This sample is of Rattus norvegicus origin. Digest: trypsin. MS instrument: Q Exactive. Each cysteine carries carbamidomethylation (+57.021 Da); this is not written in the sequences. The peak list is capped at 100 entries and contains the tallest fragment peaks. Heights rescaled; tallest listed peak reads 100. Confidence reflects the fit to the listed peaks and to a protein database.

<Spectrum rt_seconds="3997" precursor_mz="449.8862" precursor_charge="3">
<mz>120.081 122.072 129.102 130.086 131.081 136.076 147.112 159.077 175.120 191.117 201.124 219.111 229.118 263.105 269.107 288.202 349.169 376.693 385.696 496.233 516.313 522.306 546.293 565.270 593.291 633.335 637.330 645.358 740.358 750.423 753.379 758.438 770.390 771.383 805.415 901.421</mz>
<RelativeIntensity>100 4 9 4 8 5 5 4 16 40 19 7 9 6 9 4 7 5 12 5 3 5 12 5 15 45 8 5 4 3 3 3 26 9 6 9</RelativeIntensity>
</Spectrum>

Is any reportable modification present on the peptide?
Nope.

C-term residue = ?
R, that is, arginine.

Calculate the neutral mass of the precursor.
Applying (m/z − 1.00728) × 3 yields 1346.637 Da.

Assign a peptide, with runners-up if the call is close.
AFDLMHSGNSIR - confident, 99%

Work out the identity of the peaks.
175.120 is y1 | 288.202 is y2 | 546.293 is y5 | 633.335 is y6 | 770.390 is y7 | 385.696 is y7(2+) | 901.421 is y8 | 565.270 is y10(2+) | 219.111 is b2 | 376.693 is y7-H2O(2+) | 191.117 is a2 | 201.124 is int(SI) | 229.118 is int(DL) | 269.107 is int(MH) | 120.081 is imm(F)
Probably co-isolated: SAFPFSDK (2+), giving 147.112 is y1 | 349.169 is y3 | 496.233 is y4 | 593.291 is y5 | 740.358 is y6